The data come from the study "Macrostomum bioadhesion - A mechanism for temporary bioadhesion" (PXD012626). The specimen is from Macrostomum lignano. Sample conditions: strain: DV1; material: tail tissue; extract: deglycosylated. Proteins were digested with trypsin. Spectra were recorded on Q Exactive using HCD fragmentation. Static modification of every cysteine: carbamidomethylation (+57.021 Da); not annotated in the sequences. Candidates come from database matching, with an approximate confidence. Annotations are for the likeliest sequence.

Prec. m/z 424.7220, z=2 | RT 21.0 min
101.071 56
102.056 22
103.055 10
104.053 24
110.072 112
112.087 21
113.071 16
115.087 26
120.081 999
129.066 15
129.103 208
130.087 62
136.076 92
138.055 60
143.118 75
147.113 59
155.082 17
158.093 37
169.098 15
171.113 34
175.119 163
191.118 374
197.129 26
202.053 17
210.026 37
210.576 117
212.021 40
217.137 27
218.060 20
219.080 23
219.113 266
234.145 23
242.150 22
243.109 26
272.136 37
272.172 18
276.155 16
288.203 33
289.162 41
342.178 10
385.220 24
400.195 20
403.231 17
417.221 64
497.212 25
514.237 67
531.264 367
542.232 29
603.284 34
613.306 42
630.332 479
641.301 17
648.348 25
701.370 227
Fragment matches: y1 = 175.12, y2 = 289.16, y3 = 417.22, y4 = 531.26, y5 = 630.33, y6 = 701.37, b2 = 219.11, y1-NH3 = 158.09, y2-NH3 = 272.14, y3-NH3 = 400.20, y4-NH3 = 514.24, y5-NH3 = 613.31, a2 = 191.12, internal-AV-CO = 143.12, internal-AV = 171.11, internal-NQ = 243.11, internal-VNQ = 342.18, imm Q = 101.07, imm R-NH3 = 112.09, imm F = 120.08
Proposed peptide: FAVNQNR (99%)
Mods: none | Theoretical neutral mass: 847.4300 Da | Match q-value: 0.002 | Residues whose order the peaks leave open: none